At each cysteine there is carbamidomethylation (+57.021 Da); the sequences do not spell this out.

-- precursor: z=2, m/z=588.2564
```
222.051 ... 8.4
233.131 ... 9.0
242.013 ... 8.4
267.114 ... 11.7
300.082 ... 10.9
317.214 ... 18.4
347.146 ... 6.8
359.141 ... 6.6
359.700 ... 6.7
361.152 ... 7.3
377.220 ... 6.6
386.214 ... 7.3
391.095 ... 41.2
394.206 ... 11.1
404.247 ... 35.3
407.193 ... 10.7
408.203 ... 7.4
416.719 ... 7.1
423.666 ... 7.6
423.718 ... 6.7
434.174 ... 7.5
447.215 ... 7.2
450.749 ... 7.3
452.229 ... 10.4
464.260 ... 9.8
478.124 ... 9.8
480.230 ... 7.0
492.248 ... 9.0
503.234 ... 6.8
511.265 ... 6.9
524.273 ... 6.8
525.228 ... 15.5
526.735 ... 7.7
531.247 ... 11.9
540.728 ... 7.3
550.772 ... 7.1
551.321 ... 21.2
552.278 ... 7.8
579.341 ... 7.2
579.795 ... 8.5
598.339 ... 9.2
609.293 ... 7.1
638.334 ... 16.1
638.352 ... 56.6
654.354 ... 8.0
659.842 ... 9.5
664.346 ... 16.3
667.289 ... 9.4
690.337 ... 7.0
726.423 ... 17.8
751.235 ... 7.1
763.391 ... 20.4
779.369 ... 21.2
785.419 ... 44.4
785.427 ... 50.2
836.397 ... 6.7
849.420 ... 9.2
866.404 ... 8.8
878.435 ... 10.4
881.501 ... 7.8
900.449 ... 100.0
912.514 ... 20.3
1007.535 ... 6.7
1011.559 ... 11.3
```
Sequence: DCDFSFSGLK [99%]
Mods: only the fixed ones; Theoretical neutral mass: 1174.4965 Da; Precursor mass error: +1.5 ppm; Backbone bonds with an ion: 6 of 9; Precursor neutral mass: 1174.498 Da; Order taken from the database: D1-C2, G8-K10
Assignments: 317.214 (y3); 391.095 (b3); 404.247 (y4); 551.321 (y5); 638.352 (y6); 785.419 (y7); 900.449 (y8)

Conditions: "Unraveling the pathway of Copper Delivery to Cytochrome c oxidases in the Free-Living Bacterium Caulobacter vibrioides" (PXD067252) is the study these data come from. Species sampled: Caulobacter vibrioides NA1000. Experimental condition: strain: NA1000; material: whole cells. Proteins were proteolysed with trypsin. Instrument for these spectra: timsTOF Pro.